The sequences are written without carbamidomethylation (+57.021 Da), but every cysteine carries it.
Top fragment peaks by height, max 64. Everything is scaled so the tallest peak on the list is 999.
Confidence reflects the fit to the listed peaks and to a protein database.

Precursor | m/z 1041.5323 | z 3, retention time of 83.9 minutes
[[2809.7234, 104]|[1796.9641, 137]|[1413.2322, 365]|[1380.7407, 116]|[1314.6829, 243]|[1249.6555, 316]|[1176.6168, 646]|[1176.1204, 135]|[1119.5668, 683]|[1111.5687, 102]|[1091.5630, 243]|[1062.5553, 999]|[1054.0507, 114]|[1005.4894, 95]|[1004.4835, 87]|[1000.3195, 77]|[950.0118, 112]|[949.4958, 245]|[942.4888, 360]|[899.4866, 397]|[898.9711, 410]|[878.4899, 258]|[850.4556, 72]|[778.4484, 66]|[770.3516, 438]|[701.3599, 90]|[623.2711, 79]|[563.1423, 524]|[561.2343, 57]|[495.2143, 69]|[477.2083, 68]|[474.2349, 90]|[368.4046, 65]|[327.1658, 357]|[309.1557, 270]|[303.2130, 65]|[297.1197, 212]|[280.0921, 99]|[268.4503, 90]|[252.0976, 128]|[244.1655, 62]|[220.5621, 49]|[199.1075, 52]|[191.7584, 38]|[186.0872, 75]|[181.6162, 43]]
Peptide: [Acetyl]-QQPTQFINPETPGYVGFANLPNQVHRK
Confidence: probable, 90%
Modified residues: acetylation on the N-terminus; Calculated monoisotopic mass: 3121.5734 Da; Explained intensity: 46%; Order not fixed by the main ion series: Q1-Q5, P9-E10, G13-V15, G16-L20, P21-H25, R26-K27
Annotation:
  303.2130 y2
  309.1557 internal-QPT-H2O
  327.1658 internal-QPT
  474.2349 internal-PTQF
  701.3599 internal-PTQFIN
  850.4556 y15^2
  878.4899 y7
  898.9711 y16^2
  949.4958 y17^2
  1054.0507 y19-NH3^2
  1062.5553 y19^2
  1119.5668 y20^2
  1176.1204 y21^2
  1249.6555 y22^2
  1380.7407 y12
  1796.9641 y16

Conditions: This sample is of Homo sapiens origin. Experimental condition: strain: NB4; material: cells; medium: RPMI-1640; method: label-free nanoLC-MS/MS, Q Exactive, Top10 HCD. For digestion, trypsin was used. Fragmentation method: HCD.